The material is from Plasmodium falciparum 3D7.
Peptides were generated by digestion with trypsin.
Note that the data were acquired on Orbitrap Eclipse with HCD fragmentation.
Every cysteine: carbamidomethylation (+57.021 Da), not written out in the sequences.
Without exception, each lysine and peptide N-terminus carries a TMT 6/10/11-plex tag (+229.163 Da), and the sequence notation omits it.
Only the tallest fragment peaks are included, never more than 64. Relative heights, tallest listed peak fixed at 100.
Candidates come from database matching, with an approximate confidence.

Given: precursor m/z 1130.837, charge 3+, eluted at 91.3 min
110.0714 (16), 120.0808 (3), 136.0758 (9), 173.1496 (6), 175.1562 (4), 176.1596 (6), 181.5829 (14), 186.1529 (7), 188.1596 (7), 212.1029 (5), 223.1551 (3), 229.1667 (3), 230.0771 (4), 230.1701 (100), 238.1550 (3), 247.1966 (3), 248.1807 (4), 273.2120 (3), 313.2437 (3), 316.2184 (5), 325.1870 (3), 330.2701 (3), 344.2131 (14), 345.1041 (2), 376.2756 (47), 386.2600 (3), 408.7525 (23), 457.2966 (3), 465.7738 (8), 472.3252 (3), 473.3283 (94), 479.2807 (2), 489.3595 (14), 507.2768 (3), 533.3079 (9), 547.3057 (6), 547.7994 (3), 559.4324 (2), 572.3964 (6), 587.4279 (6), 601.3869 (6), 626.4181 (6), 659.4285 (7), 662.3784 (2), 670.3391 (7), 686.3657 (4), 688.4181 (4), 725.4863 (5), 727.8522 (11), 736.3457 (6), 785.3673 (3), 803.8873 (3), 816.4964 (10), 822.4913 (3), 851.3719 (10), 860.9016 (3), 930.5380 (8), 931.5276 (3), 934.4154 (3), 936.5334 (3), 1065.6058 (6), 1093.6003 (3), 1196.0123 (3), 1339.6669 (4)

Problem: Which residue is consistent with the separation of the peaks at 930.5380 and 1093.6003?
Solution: The match is tyrosine (Y): gap 163.0623, residue mass 163.0633.

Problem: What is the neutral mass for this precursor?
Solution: Applying (m/z − 1.00728) × 3 yields 3389.489 Da.

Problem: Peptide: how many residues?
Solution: 22 amino acid residues.

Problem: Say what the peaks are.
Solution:
136.08: imm Y
230.08: int(ND)
230.17: cleaved tag
345.10: int(DDN)
376.28: y1
408.75: b3++
465.77: b4++
473.33: y2
547.31: b5++
559.43: a1
572.40: y3
587.43: b1
659.43: y4
670.34: b7++
727.85: b8++
816.50: b3
822.49: y5
930.54: b4
936.53: y6
1065.61: a5
1093.60: b5
1339.67: b7

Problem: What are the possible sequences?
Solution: KNDNYMDDNM[+15.9949]S[+79.9663]IDDNDNYSVPK
Assignment confidence: firm
Also possible: -

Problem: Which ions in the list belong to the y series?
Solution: y1, y2, y3, y4, y5 and y6.

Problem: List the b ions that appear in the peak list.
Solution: b1, b3, b4, b5, b7 and b8.